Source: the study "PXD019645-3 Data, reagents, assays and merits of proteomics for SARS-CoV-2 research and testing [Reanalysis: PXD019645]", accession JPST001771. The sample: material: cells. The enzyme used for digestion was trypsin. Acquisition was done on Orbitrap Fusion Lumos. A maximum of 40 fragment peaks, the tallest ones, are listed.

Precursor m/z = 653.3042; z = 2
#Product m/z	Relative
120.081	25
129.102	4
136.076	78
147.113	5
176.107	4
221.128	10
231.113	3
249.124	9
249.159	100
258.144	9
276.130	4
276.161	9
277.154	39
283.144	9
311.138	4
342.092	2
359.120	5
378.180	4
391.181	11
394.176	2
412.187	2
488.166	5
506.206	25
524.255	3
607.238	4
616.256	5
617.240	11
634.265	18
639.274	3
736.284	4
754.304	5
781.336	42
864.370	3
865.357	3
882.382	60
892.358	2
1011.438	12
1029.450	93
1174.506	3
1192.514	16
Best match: LYFTFQDDEK, 0.99
Formula: C61H84N12O20
Calculated mass: 1304.5925 Da
Explained intensity: 93%
Cleavages seen: 8 of 9
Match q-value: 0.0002
Neutral mass: 1304.594 Da
Annotation: 249.159: a2+ | 1029.450: y8+ | 136.076: Imm-Y | 882.382: y7+ | 781.336: y6+ | 277.154: b2+ | 506.206: y4+ | 120.081: Imm-F | 634.265: y5+ | 1192.514: y9+ | 1011.438: y8-H2O+ | 391.181: y3+ | 617.240: y5-NH3+ | 221.128: internal FT-CO | 283.144: internal YF-CO | 249.124: internal FT | 258.144: y2-H2O+ | 147.113: y1+ | 616.256: y5-H2O+ | 359.120: internal QDD | 129.102: y1-H2O+ | 311.138: internal YF | 231.113: internal FT-H2O | 1174.506: y9-H2O+ | 865.357: y7-NH3+ | 864.370: y7-H2O+ | 394.176: internal YFT-H2O | 412.187: internal YFT